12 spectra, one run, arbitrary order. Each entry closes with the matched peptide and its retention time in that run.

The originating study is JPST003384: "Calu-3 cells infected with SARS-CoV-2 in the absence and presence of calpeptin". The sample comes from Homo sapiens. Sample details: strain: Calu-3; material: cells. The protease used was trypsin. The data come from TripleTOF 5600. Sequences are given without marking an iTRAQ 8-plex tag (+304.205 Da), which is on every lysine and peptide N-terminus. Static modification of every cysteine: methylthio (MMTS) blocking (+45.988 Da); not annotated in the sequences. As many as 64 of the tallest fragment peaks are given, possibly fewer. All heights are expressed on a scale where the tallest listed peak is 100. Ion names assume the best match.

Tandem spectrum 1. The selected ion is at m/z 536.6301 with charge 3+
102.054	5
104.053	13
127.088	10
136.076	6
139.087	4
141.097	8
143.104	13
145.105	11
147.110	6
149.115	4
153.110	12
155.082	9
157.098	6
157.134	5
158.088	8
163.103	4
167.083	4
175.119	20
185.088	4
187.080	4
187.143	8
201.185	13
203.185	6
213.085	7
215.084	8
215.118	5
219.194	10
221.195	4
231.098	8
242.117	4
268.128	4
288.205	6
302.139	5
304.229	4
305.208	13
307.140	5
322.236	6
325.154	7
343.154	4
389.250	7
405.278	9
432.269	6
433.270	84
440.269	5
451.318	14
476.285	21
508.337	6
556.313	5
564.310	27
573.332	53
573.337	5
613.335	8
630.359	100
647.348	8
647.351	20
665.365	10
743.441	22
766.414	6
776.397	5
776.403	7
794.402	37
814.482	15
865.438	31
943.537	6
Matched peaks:
m/z 175.119: y1
m/z 288.205: y2
m/z 389.250: y3
m/z 476.285: y4
m/z 573.337: y5
m/z 630.359: y6
m/z 743.441: y7
m/z 814.482: y8
m/z 943.537: y9
m/z 433.270: b1
m/z 564.310: b2
m/z 665.365: b3
m/z 794.402: b4
m/z 865.438: b5
m/z 556.313: y5-NH3
m/z 613.335: y6-NH3
m/z 647.348: b3-H2O
m/z 776.397: b4-H2O
m/z 405.278: a1
m/z 766.414: a4
m/z 127.088: internal GP-CO
m/z 155.082: internal GP
m/z 231.098: internal TE
m/z 102.054: imm(E)
m/z 104.053: imm(M)
Proposed sequence: QMTEAIGPSTIR, near certain, 99%
Eluted at 37.9 min

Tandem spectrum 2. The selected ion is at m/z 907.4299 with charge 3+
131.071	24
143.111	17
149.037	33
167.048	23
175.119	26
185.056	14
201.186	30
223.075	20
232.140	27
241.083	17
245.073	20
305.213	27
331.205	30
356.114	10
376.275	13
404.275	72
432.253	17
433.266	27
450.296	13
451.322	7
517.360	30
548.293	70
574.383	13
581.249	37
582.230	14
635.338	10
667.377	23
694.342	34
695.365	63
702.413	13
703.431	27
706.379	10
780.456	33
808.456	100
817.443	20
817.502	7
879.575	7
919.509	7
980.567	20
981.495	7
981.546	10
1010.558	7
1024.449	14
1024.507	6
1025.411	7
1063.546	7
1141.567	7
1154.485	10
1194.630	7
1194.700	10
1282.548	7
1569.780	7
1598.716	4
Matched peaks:
m/z 175.119: y1
m/z 232.140: y2
m/z 331.205: y3
m/z 432.253: y4
m/z 581.249: y5
m/z 694.342: y6
m/z 1024.449: y9
m/z 1282.548: y11
m/z 404.275: b1
m/z 517.360: b2
m/z 574.383: b3
m/z 703.431: b4
m/z 1063.546: b7-H2O
m/z 305.213: whole tag
Proposed sequence: VLGENYTLEDEEDSQICTVGR, near certain, 99%
Eluted at 52.5 min

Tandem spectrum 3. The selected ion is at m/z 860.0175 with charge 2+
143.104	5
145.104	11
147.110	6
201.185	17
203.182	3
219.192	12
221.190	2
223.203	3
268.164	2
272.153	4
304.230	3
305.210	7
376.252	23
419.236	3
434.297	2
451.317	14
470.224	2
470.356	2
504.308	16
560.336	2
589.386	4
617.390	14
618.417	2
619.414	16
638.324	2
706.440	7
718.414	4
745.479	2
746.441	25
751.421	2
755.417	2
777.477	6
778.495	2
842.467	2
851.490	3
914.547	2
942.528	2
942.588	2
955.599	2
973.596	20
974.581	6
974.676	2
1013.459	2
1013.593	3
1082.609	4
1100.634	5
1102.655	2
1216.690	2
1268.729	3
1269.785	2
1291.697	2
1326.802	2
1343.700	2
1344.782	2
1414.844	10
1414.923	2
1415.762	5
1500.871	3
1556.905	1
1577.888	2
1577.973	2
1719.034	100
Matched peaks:
m/z 451.317: y1
m/z 619.414: y3
m/z 706.440: y4
m/z 777.477: y5
m/z 973.596: y7
m/z 1102.655: y8
m/z 376.252: b1
m/z 504.308: b2
m/z 617.390: b3
m/z 746.441: b4
m/z 1013.593: b7
m/z 1100.634: b8
m/z 1268.729: b10
m/z 434.297: y1-NH3
m/z 955.599: y7-H2O
m/z 1082.609: b8-H2O
m/z 589.386: a3
m/z 851.490: precursor-NH3^2
m/z 1719.034: precursor
m/z 268.164: internal PVA
Proposed sequence: AQLEPVASPAK, near certain, 99%
Eluted at 34.7 min

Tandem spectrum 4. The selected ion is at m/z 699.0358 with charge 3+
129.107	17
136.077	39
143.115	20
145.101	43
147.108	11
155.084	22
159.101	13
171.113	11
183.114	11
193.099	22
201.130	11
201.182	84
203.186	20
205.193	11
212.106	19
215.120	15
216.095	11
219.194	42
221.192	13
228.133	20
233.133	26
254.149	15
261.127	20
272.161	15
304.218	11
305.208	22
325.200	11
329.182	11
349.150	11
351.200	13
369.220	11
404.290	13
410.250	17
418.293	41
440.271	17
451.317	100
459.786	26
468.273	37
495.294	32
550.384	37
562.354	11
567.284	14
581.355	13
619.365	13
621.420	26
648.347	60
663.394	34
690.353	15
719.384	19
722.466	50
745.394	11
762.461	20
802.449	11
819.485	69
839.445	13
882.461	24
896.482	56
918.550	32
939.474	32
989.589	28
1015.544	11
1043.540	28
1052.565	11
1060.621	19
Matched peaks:
m/z 648.347: y5
m/z 719.384: y6
m/z 882.461: y7
m/z 939.474: y8
m/z 1052.565: y9
m/z 468.273: b1
m/z 581.355: b2
m/z 839.445: b5
m/z 896.482: b6
m/z 1043.540: b7
m/z 349.150: internal SGGF
m/z 136.077: imm(Y)
Proposed sequence: YLNSGGFIGYAPYVNR, near certain, 99%
Eluted at 51.1 min

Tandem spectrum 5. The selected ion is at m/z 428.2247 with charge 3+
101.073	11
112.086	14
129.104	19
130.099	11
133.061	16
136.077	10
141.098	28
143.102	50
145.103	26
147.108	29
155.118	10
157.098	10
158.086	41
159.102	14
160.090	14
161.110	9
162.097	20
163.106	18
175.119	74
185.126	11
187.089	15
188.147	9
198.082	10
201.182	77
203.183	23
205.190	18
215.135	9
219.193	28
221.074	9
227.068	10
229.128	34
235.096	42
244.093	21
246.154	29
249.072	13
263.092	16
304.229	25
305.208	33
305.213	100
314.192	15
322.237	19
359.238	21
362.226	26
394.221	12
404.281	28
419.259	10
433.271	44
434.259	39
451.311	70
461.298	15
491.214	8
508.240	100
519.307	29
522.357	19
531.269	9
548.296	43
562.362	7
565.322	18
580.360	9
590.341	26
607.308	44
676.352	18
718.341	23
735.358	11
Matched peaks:
m/z 175.119: y1
m/z 246.154: y2
m/z 359.238: y3
m/z 508.240: y4
m/z 607.308: y5
m/z 735.358: y6
m/z 433.271: b1
m/z 548.296: b2
m/z 676.352: b3
m/z 229.128: y2-NH3
m/z 491.214: y4-NH3
m/z 718.341: y6-NH3
m/z 531.269: b2-NH3
m/z 112.086: imm(R-NH3)
m/z 305.213: whole tag
Proposed sequence: QDQVCIAR, near certain, 99%
Eluted at 32.4 min

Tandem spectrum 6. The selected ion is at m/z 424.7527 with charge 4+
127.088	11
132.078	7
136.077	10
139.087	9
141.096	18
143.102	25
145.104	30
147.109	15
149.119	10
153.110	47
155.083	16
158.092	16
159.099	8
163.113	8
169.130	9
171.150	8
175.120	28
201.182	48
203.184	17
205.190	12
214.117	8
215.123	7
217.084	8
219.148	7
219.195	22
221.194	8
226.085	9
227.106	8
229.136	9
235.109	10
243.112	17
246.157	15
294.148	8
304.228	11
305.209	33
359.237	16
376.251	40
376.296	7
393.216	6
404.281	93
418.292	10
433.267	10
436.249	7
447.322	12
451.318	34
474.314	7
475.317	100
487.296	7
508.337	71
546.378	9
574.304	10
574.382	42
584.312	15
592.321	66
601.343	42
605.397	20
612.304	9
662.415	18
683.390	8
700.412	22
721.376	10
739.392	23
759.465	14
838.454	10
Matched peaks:
m/z 451.318: y1
m/z 508.337: y2
m/z 605.397: y3
m/z 662.415: y4
m/z 759.465: y5
m/z 376.251: b1
m/z 592.321: b3
m/z 739.392: b4
m/z 838.454: b5
m/z 246.157: y2-NH3^2
m/z 601.343: y9-H2O^2
m/z 574.304: b3-H2O
m/z 721.376: b4-H2O
Proposed sequence: ATDFVVPGPGK, near certain, 99%
Eluted at 41.1 min

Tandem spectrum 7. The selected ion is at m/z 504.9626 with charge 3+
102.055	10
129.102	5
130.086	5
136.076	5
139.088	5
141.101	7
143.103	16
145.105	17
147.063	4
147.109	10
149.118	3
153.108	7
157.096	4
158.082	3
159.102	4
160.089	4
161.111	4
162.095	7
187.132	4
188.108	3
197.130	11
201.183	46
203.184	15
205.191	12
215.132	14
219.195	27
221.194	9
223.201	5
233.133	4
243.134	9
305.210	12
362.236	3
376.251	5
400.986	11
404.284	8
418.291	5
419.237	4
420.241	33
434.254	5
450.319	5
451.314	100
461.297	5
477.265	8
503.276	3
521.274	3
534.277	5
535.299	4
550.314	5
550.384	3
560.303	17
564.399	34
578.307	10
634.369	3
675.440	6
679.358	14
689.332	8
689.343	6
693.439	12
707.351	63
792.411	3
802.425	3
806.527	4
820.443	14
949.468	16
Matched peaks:
m/z 451.314: y1
m/z 564.399: y2
m/z 693.439: y3
m/z 806.527: y4
m/z 420.241: b1
m/z 477.265: b2
m/z 578.307: b3
m/z 707.351: b4
m/z 820.443: b5
m/z 949.468: b6
m/z 675.440: y3-H2O
m/z 560.303: b3-H2O
m/z 689.343: b4-H2O
m/z 802.425: b5-H2O
m/z 550.314: a3
m/z 679.358: a4
m/z 243.134: internal EL
m/z 102.055: imm(E)
m/z 305.210: whole tag
Proposed sequence: DGTELELK, near certain, 99%
Eluted at 36.2 min

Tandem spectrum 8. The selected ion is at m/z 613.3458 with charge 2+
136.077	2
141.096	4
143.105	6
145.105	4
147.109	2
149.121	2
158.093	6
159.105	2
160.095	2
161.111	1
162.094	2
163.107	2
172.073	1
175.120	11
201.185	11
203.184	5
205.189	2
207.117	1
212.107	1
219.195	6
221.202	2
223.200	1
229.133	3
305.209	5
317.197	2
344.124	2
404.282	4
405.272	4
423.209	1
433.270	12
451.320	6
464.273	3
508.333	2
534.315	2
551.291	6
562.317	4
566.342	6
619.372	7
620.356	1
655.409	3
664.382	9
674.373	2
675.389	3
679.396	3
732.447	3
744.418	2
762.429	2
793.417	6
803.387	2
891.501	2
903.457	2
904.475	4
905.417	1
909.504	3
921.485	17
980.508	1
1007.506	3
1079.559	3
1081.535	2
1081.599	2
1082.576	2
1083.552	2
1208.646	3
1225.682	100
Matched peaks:
m/z 175.120: y1
m/z 317.197: y3
m/z 551.291: y5
m/z 664.382: y6
m/z 793.417: y7
m/z 433.270: b1
m/z 562.317: b2
m/z 675.389: b3
m/z 762.429: b4
m/z 909.504: b5
m/z 158.093: y1-NH3
m/z 229.133: y2-NH3
m/z 744.418: b4-H2O
m/z 891.501: b5-H2O
m/z 405.272: a1
m/z 534.315: a2
m/z 1225.682: precursor
Proposed sequence: QELSFAAR, near certain, 99%
Eluted at 35.4 min

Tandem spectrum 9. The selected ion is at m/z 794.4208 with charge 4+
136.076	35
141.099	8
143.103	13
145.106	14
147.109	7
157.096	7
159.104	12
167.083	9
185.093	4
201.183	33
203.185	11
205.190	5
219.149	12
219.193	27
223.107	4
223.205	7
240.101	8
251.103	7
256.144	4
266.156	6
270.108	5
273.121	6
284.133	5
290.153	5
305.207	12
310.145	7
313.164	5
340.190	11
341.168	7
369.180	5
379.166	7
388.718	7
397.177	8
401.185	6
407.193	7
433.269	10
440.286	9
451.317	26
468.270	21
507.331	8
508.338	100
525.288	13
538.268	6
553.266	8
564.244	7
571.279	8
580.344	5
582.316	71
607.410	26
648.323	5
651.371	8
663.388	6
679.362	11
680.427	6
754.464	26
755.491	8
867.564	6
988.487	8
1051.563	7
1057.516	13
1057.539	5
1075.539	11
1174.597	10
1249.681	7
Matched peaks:
m/z 451.317: y1
m/z 508.338: y2
m/z 607.410: y3
m/z 754.464: y4
m/z 867.564: y5
m/z 468.270: b1
m/z 525.288: b2
m/z 582.316: b3
m/z 679.362: b4
m/z 988.487: b7
m/z 1075.539: b8
m/z 1174.597: b9
m/z 1057.516: b8-H2O
m/z 440.286: a1
m/z 651.371: a4
m/z 157.096: internal VG
m/z 167.083: internal PS-H2O
m/z 185.093: internal PS
m/z 223.107: internal YS-CO
m/z 251.103: internal YS
m/z 407.193: internal PPPD
m/z 136.076: imm(Y)
Proposed sequence: YGGPPPDSVYSGQQPSVGTEIFVGK, near certain, 99%
Eluted at 49.1 min

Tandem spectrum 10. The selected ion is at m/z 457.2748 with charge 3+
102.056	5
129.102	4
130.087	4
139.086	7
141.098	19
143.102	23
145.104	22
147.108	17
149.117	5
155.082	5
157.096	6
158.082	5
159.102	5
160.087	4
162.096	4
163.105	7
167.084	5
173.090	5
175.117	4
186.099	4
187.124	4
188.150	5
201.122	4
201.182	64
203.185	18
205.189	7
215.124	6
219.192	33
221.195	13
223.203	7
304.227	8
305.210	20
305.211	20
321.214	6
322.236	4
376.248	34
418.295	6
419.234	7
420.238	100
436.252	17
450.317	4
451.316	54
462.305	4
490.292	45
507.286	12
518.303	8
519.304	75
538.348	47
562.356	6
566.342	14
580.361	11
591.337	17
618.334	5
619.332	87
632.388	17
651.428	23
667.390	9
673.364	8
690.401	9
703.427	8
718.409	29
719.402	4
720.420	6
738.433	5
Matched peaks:
m/z 451.316: y1
m/z 566.342: y2
m/z 667.390: y3
m/z 738.433: y4
m/z 420.238: b1
m/z 519.304: b2
m/z 632.388: b3
m/z 703.427: b4
m/z 720.420: y4-H2O
m/z 305.211: whole tag
Proposed sequence: DVIATDK, near certain, 99%
Eluted at 31.3 min

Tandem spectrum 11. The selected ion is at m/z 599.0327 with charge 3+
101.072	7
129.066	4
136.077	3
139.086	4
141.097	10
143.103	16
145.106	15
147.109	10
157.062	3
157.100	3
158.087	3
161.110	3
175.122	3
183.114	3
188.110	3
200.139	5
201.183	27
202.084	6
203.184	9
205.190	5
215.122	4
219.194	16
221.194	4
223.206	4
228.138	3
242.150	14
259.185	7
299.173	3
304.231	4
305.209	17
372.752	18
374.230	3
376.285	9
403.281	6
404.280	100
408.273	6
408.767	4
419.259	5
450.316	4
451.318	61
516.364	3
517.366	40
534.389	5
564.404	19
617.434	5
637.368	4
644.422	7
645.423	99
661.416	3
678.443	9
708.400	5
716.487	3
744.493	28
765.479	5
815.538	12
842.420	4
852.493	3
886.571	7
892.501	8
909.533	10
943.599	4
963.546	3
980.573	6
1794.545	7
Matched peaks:
m/z 451.318: y1
m/z 564.404: y2
m/z 678.443: y3
m/z 765.479: y4
m/z 852.493: y5
m/z 909.533: y6
m/z 980.573: y7
m/z 404.280: b1
m/z 517.366: b2
m/z 645.423: b3
m/z 744.493: b4
m/z 815.538: b5
m/z 886.571: b6
m/z 943.599: b7
m/z 661.416: y3-NH3
m/z 374.230: y4-H2O^2
m/z 892.501: y6-NH3
m/z 963.546: y7-NH3
m/z 376.285: a1
m/z 617.434: a3
m/z 129.066: internal AG
m/z 202.084: internal SN
m/z 242.150: internal IQ
m/z 299.173: internal QVA
m/z 101.072: imm(Q)
Proposed sequence: VIQVAAGSSNLK, near certain, 99%
Eluted at 41.4 min

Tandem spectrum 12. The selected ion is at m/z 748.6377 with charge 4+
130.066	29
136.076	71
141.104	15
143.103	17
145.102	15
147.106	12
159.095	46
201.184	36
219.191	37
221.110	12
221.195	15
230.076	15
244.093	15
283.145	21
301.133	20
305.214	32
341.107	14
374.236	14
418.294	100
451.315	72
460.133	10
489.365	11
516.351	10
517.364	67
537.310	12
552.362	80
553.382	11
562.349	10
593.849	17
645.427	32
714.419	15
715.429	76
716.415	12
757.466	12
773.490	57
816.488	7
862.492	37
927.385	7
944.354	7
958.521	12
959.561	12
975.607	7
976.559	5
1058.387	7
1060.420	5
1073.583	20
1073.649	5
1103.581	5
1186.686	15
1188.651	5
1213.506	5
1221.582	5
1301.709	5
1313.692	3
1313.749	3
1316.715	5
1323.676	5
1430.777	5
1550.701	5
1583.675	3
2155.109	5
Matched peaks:
m/z 451.315: y1
m/z 552.362: y2
m/z 715.429: y3
m/z 862.492: y4
m/z 418.294: b1
m/z 517.364: b2
m/z 645.427: b3
m/z 773.490: b4
m/z 959.561: b5
m/z 1186.686: b7
m/z 489.365: a2
m/z 230.076: internal DN
m/z 244.093: internal QD
m/z 460.133: internal DNDD
m/z 136.076: imm(Y)
m/z 305.214: whole tag
Proposed sequence: IVQQWNLQDNDDDQLFYTK, near certain, 99%
Eluted at 54.1 min